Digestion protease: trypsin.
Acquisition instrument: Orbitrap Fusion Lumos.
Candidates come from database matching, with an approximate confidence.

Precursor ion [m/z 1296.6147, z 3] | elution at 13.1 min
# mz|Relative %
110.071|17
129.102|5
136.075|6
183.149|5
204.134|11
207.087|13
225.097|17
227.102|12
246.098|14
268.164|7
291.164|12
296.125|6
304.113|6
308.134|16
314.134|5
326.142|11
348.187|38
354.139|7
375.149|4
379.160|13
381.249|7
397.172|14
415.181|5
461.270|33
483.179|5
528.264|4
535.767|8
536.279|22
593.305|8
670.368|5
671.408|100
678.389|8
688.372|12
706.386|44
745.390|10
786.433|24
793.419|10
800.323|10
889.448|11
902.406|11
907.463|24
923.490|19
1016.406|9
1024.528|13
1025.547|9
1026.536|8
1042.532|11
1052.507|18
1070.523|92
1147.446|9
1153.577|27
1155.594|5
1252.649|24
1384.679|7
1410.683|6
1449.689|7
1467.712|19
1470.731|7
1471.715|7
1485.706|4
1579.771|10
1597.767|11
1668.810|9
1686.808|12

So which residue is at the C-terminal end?
K, lysine.

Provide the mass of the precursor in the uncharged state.
3886.822 Da, found by subtracting 1.00728 from the m/z and multiplying the difference by 3.

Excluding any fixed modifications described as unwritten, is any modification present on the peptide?
No reportable modification.

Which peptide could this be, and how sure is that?
HSTPIGISNYPESTIATSDVMSESMVETHDPILGSGK
Probability: 0.99

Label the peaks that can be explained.
y7 671.41
b10 1070.52
b7 706.39
y4 348.19
y5 461.27
y11 1153.58
y8 786.43
y12 1252.65
b9 907.46
b5 536.28
y9 923.49
b10-H2O 1052.51
imm(H) 110.07
b2 225.10
b3-H2O 308.13
b2-H2O 207.09
y10 1024.53
b7-H2O 688.37
y3 291.16
int(PE) 227.10
y16 1686.81
y2 204.13
b3 326.14
b15 1597.77
a10 1042.53
b9-H2O 889.45
b15-H2O 1579.77
b8 793.42
b16 1668.81
b10 2+ 535.77
b6 593.31
a7 678.39
y14 1470.73
int(THD) 354.14
int(PIGI) 381.25
int(PIG) 268.16
int(TSD) 304.11
imm(Y) 136.08
int(PES-H2O) 296.13
int(PES) 314.13
int(PEST) 415.18
int(ETHD) 483.18
y1-H2O 129.10
int(PESTI) 528.26
int(ATSD) 375.15